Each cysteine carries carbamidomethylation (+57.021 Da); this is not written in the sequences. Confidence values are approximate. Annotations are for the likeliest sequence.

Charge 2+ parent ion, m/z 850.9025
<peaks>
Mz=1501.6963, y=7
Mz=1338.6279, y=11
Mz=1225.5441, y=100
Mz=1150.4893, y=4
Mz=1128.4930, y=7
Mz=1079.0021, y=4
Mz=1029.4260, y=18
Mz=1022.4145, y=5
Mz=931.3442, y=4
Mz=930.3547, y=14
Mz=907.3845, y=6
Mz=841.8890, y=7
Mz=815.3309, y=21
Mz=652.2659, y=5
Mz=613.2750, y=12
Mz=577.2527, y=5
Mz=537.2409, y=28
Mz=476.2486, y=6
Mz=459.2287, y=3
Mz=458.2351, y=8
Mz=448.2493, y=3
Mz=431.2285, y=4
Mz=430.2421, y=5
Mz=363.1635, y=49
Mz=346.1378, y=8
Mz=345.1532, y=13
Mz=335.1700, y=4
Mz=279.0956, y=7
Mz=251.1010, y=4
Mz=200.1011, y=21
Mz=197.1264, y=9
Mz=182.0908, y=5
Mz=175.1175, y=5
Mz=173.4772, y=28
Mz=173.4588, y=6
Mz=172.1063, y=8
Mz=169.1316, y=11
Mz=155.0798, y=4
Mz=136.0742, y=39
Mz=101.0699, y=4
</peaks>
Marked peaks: 175.1175 is y1; 537.2409 is y4; 652.2659 is y5; 815.3309 is y6; 930.3547 is y7; 1029.4260 is y8; 1128.4930 is y9; 1225.5441 is y10; 613.2750 is y10++; 1338.6279 is y11; 1501.6963 is y12; 200.1011 is b2; 363.1635 is b3; 476.2486 is b4; 182.0908 is b2-H2O; 345.1532 is b3-H2O; 346.1378 is b3-NH3; 458.2351 is b4-H2O; 101.0699 is a1; 172.1063 is a2; 335.1700 is a3; 448.2493 is a4; 841.8890 is precursor-H2O++; 169.1316 is internal PV-CO; 197.1264 is internal PV; 251.1010 is internal DY-CO; 279.0956 is internal DY; 136.0742 is immonium Y
Proposed peptide: QAYLPVVDYN(+0.98)TCTR (almost certain, 99%)
PTMs: deamidation on N10; Precursor error: +1.7 ppm; Organism: Labeo rohita; Stretches of unproven order: Q1-A2, T11-T13

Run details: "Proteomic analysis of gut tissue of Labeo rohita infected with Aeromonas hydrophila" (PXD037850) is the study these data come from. Species sampled: Labeo rohita. Sample conditions: material: intestine tissue; treatment: vehicle (PBS injection); time: 48 hours post infection. For digestion, trypsin was used. Mass spectrometer: Orbitrap Fusion. Fragmentation method: HCD.